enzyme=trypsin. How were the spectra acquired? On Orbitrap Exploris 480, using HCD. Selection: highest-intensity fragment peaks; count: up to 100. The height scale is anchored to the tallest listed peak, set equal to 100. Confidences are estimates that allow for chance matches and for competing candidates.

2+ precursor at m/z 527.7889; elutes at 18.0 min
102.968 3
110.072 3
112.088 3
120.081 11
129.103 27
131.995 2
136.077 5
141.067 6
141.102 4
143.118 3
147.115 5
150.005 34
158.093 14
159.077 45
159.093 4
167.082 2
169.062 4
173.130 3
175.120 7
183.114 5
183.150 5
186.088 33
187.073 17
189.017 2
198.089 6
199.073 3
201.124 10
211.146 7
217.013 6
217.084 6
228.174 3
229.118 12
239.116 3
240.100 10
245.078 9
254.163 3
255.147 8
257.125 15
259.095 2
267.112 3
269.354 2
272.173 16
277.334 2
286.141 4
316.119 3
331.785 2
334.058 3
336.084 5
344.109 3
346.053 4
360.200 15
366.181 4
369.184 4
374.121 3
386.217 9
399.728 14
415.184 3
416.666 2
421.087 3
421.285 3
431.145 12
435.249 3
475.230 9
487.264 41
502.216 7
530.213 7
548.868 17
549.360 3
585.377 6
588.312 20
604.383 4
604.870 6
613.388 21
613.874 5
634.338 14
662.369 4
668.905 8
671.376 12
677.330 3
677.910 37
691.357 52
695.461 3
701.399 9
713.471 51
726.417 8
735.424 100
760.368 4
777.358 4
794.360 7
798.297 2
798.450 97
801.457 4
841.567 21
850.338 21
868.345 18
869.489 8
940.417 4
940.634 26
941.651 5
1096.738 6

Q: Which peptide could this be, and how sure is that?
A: NAAPILDAGGR
Match confidence: 0.99
Other candidates: none

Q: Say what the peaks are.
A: 112.088 = immonium R-17 | 158.093 = a2 | 169.062 = b2-17 | 175.120 = y1 | 186.088 = b2 | 239.116 = b3-18 | 240.100 = b3-17 | 257.125 = b3 | 360.200 = y4 | 399.728 = y8^2 | 435.249 = y9^2 | 475.230 = y5 | 588.312 = y6 | 701.399 = y7 | 798.450 = y8 | 869.489 = y9

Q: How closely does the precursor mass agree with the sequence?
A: Compared with the calculated m/z (527.7856), the error amounts to +6.2 ppm.

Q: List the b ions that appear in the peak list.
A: b2 and b3.

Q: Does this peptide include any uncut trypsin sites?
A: No missed cleavages.